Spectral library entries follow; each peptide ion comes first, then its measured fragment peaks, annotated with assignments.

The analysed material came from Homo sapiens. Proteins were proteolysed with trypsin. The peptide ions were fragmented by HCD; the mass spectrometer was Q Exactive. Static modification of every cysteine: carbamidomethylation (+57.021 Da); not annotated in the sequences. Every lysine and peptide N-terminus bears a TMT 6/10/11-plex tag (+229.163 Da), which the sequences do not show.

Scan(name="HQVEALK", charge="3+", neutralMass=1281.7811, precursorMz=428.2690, peak_list=[(133.517, 10), (136.076, 22), (147.425, 11), (155.082, 24), (155.118, 16), (157.134, 21), (170.121, 242), (173.092, 15, "int(EA-CO)"), (173.150, 23), (175.119, 127), (175.157, 16), (176.160, 112), (182.129, 64), (183.113, 105), (184.118, 122, "b1^2"), (186.153, 15), (188.160, 65), (189.663, 13), (192.624, 15), (192.632, 249), (200.139, 21), (201.086, 11, "int(EA)"), (201.124, 19, "int(VE-CO)"), (223.544, 12), (226.119, 14), (229.118, 16, "int(VE)"), (230.170, 847, "cleaved tag"), (234.150, 130), (235.041, 12), (247.646, 15), (248.148, 493, "b2^2"), (248.168, 21), (248.181, 313), (263.564, 12), (273.212, 16), (275.147, 14), (275.171, 367), (283.684, 327), (285.165, 18), (287.191, 21), (289.170, 14, "b3-NH3^2"), (289.208, 33), (297.682, 126, "b3^2"), (300.157, 16, "int(VEA)"), (315.214, 15), (316.218, 27), (328.678, 16), (331.254, 17), (334.222, 15), (338.182, 22), (339.234, 195, "a1"), (344.214, 105), (345.198, 17), (353.690, 70, "b4-NH3^2"), (359.213, 28), (359.250, 21, "y1-NH3"), (362.203, 117, "b4^2"), (365.238, 19), (366.226, 62), (367.229, 999, "b1"), (370.892, 20), (375.273, 22), (376.276, 798, "y1"), (384.256, 90), (388.240, 13), (412.785, 15), (449.276, 23), (457.296, 80), (467.293, 96, "a2"), (483.786, 86), (489.359, 414, "y2"), (495.288, 633, "b2"), (504.335, 28), (560.398, 392, "y3"), (563.322, 58), (564.824, 65), (568.312, 20), (594.356, 107, "b3"), (601.388, 26), (656.355, 20), (662.805, 19), (671.427, 110, "y4-H2O"), (689.438, 248, "y4"), (723.398, 94, "b4"), (737.922, 18), (788.510, 26, "y5"), (794.433, 71, "b5"), (945.954, 18), (1028.220, 21)])
Match confidence: 99%

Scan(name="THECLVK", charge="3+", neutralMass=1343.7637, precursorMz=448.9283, peak_list=[(120.081, 16), (133.043, 158, "imm(C(cam))"), (136.076, 11), (147.076, 45), (167.055, 12), (167.093, 20), (169.052, 16), (173.128, 12), (173.149, 89), (175.119, 69), (175.156, 25), (176.160, 55), (181.061, 14), (185.165, 16), (186.153, 17), (188.160, 56), (198.632, 114), (199.072, 16), (211.640, 23), (212.629, 19), (220.143, 16), (220.645, 520), (222.156, 11), (230.170, 570, "cleaved tag"), (234.140, 12), (234.642, 262, "b2^2"), (244.075, 19), (246.127, 94), (246.155, 20), (247.197, 43), (248.181, 328), (262.086, 11, "int(EC-CO)"), (267.109, 12, "int(HE)"), (272.070, 25, "int(EC-H2O)"), (272.192, 18), (278.723, 16), (285.166, 150), (287.191, 34), (290.080, 57, "int(EC)"), (291.694, 15), (299.163, 309, "b3^2"), (303.223, 60, "a1"), (307.677, 128), (311.655, 12), (313.207, 81), (324.669, 27), (330.216, 10), (330.234, 44), (331.218, 321, "b1"), (333.674, 386), (343.255, 21), (346.019, 13), (356.176, 78), (359.249, 11, "y1-NH3"), (361.025, 109), (363.022, 79), (365.181, 354), (370.174, 14, "b4-H2O^2"), (370.665, 13), (375.272, 26), (376.275, 999, "y1"), (379.178, 418, "b4^2"), (386.261, 15), (390.200, 57), (396.229, 21), (396.254, 16), (421.722, 23), (422.273, 12), (424.251, 46), (435.721, 14, "b5^2"), (440.281, 208, "a2"), (453.982, 11), (457.293, 15), (467.275, 14), (468.277, 601, "b2"), (474.241, 17), (474.344, 15), (475.309, 15), (475.344, 816, "y2"), (485.327, 16), (507.821, 11), (521.243, 23), (521.778, 43), (536.270, 13), (557.269, 21), (569.324, 79, "a3"), (588.428, 253, "y3"), (597.319, 332, "b3"), (604.283, 14), (622.285, 16), (666.342, 78), (704.726, 14), (729.357, 68, "a4"), (748.459, 112, "y4"), (757.348, 68, "b4"), (805.836, 13), (860.012, 12), (870.434, 18, "b5"), (877.501, 21, "y5"), (1202.130, 17)])
Match confidence: 99%

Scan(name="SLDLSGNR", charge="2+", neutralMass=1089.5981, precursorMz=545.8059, peak_list=[(120.081, 22), (136.076, 239), (140.071, 92), (141.102, 25), (158.092, 137, "y1-NH3"), (159.076, 17), (167.082, 64), (173.128, 19), (173.150, 64), (175.119, 438, "y1"), (176.160, 53), (185.092, 65), (186.153, 61), (188.160, 108), (195.077, 46), (201.123, 44), (212.103, 47), (213.087, 76), (229.166, 31), (230.170, 999, "cleaved tag"), (230.182, 23), (231.097, 21), (237.098, 20), (237.124, 24), (238.082, 43), (241.081, 25), (248.181, 504), (255.109, 97), (272.136, 87, "y2-NH3"), (273.213, 17), (287.192, 22), (289.207, 93, "a1"), (301.207, 18), (311.687, 17), (312.131, 44), (313.215, 22), (313.244, 18), (315.259, 86), (316.150, 20, "int(DLS)"), (317.202, 170, "b1"), (329.156, 21, "y3-NH3"), (331.218, 44), (335.726, 26), (343.254, 99), (365.238, 56), (376.276, 275), (378.727, 22), (399.162, 54), (402.292, 26, "a2"), (416.190, 21, "y4-NH3"), (416.270, 19), (430.287, 126, "b2"), (433.215, 56, "y4"), (433.244, 24), (433.298, 65), (447.313, 94), (457.296, 19), (460.288, 44), (473.328, 48), (490.319, 23), (502.326, 23), (514.802, 69), (518.296, 42), (528.293, 51, "y5-H2O"), (529.332, 45), (536.802, 24, "p-H2O^2"), (537.300, 97), (566.818, 25), (586.352, 73), (592.346, 19), (605.334, 40), (616.352, 19), (622.368, 46), (658.398, 99, "b4"), (661.328, 44, "y6"), (686.415, 18), (714.418, 24), (717.435, 23, "a5"), (727.418, 17, "b5-H2O"), (731.924, 19), (740.918, 21), (745.429, 73, "b5"), (774.409, 57, "y7"), (802.448, 66, "b6"), (806.391, 17), (861.442, 40), (861.540, 19), (862.446, 65), (871.470, 51), (873.482, 19), (900.544, 19), (916.469, 60), (918.469, 68), (932.479, 68), (932.582, 61), (933.480, 225), (933.579, 180), (935.490, 204), (936.594, 68), (938.587, 17)])
Match confidence: 98%

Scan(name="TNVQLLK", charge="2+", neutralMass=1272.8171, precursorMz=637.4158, peak_list=[(120.081, 95), (123.037, 12), (136.076, 32), (167.185, 15), (173.149, 95), (175.119, 36), (176.160, 160), (186.153, 35), (188.160, 105), (191.640, 15), (192.409, 15), (204.506, 16), (204.859, 20), (208.778, 16), (229.167, 43), (230.158, 23), (230.170, 999, "cleaved tag"), (231.096, 17), (240.098, 25), (241.082, 31), (245.700, 20), (248.180, 188), (252.099, 23), (257.124, 46), (259.093, 27), (262.084, 18), (263.422, 18), (266.844, 18), (285.323, 23), (287.191, 52), (298.139, 21), (303.223, 134, "a1"), (331.218, 246, "b1"), (342.178, 28, "int(NVQ)"), (358.136, 20), (360.057, 22), (374.257, 23), (376.276, 857, "y1"), (386.259, 19), (413.167, 47), (417.265, 91, "a2"), (434.957, 21), (445.261, 406, "b2"), (455.259, 29, "int(NVQL)"), (475.343, 28), (484.262, 29), (489.359, 411, "y2"), (516.334, 330, "a3"), (523.343, 251), (544.331, 257, "b3"), (561.356, 32), (573.365, 237), (594.384, 70), (602.445, 272, "y3"), (606.886, 45), (615.401, 50), (628.408, 93, "p-H2O^2"), (628.904, 188, "p-NH3^2"), (644.393, 87, "a4"), (655.959, 25), (669.283, 249), (672.388, 610, "b4"), (713.479, 46, "y4-NH3"), (730.502, 251, "y4"), (757.476, 99, "a5"), (785.473, 396, "b5"), (829.571, 106, "y5"), (870.557, 39, "a6"), (898.558, 219, "b6"), (901.375, 40), (929.368, 49), (943.611, 191, "y6"), (948.967, 28), (1030.410, 54), (1044.661, 116), (1098.675, 100), (1115.698, 713), (1118.709, 472), (1130.133, 24)])
Match confidence: 99%

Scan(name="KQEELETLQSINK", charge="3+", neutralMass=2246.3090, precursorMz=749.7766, peak_list=[(136.076, 30), (158.136, 27), (173.128, 55), (175.119, 33), (176.159, 30), (186.153, 30), (187.144, 33), (197.128, 23), (198.087, 22), (230.170, 999, "cleaved tag"), (242.149, 46, "int(LQ)"), (248.180, 165), (250.370, 22), (254.473, 22), (275.920, 21), (279.496, 21), (283.140, 22), (294.217, 38, "b1^2"), (301.207, 28), (311.172, 21), (312.154, 27), (313.243, 32), (314.679, 24), (317.202, 36), (323.189, 23), (330.182, 27), (330.270, 30), (344.251, 25), (361.436, 21), (375.274, 25), (376.275, 508, "y1"), (396.382, 23), (400.274, 22), (408.275, 25), (408.770, 48), (416.270, 53), (422.768, 351, "b3^2"), (430.299, 24), (447.313, 32), (473.291, 364, "y2-NH3"), (486.789, 26), (487.289, 720, "b4^2"), (490.318, 739, "y2"), (529.246, 25), (529.834, 158), (543.332, 32), (543.833, 362, "b5^2"), (584.400, 26), (587.427, 96, "b1"), (594.354, 185), (603.402, 306, "y3"), (608.352, 830, "b6^2"), (619.361, 46), (636.863, 204), (644.877, 164), (649.872, 333, "b7-H2O^2"), (658.380, 27), (658.876, 771, "b7^2"), (690.434, 536, "y4"), (701.422, 95), (706.412, 132, "b8-H2O^2"), (715.420, 132, "b8^2"), (715.483, 39, "b2"), (717.958, 32), (723.929, 105), (735.417, 26), (740.487, 130), (743.773, 112, "p-H2O^3"), (765.450, 40), (779.446, 249, "b9^2"), (796.971, 39), (800.479, 39, "y5-H2O"), (801.464, 225, "y5-NH3"), (813.958, 155, "b10-H2O^2"), (818.494, 280, "y5"), (822.383, 132), (823.462, 28), (844.530, 33, "b3"), (872.908, 28), (898.510, 34), (929.529, 41), (931.577, 140, "y6"), (945.570, 30, "a4"), (973.572, 110, "b4"), (1032.626, 51, "y7"), (1036.590, 35), (1037.595, 48), (1045.100, 29), (1045.599, 121), (1046.103, 191), (1059.568, 36), (1086.654, 107, "b5"), (1141.591, 30), (1161.628, 33), (1215.693, 164, "b6"), (1266.502, 33), (1273.716, 34), (1316.744, 97, "b7"), (1400.761, 40), (1429.826, 35, "b8")])
Match confidence: 99%

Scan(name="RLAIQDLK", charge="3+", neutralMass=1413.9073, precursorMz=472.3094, peak_list=[(120.081, 208), (140.217, 18), (155.118, 24), (158.092, 191), (159.124, 24), (160.597, 20), (172.107, 31), (172.628, 22), (175.119, 283), (175.156, 42), (179.266, 24), (188.159, 51), (193.639, 152, "b1^2"), (198.758, 27), (215.114, 55), (215.160, 25), (221.128, 47), (221.160, 41), (222.156, 33), (223.679, 30), (230.170, 798, "cleaved tag"), (232.139, 26), (236.183, 69), (248.180, 135), (249.123, 48), (249.688, 34), (251.152, 80), (271.701, 144), (285.699, 150, "b3^2"), (286.809, 26), (290.147, 31), (319.730, 41), (321.234, 36), (328.244, 218), (340.155, 35), (342.241, 79, "b4^2"), (344.249, 129), (347.691, 37), (357.721, 152, "y4-H2O^2"), (361.314, 30), (369.243, 147), (376.275, 903, "y1"), (377.238, 127), (386.270, 57, "b1"), (392.274, 128), (399.812, 34), (403.482, 34), (406.270, 180, "b5^2"), (415.276, 40), (418.865, 28), (427.791, 226), (450.249, 130), (454.333, 79), (458.640, 33), (460.569, 39), (463.784, 999, "b6^2"), (466.240, 49), (478.285, 272), (482.328, 392, "b2-NH3"), (489.358, 537, "y2"), (490.120, 38), (504.805, 33), (520.325, 125, "b7^2"), (525.370, 53), (553.365, 693, "b3-NH3"), (567.286, 164), (570.389, 64, "b3"), (597.356, 133), (604.384, 236, "y3"), (607.342, 42), (620.885, 52), (621.891, 73), (623.359, 40), (625.353, 186), (628.898, 198), (629.397, 277), (630.902, 270), (655.481, 79, "a4"), (666.448, 221, "b4-NH3"), (683.478, 60, "b4"), (684.389, 45), (712.386, 131), (714.356, 44), (715.417, 170, "y4-NH3"), (732.446, 75, "y4"), (785.392, 247), (787.392, 368), (854.577, 49), (910.539, 46), (926.561, 214, "b6"), (996.472, 42), (1391.844, 52)])
Match confidence: 99%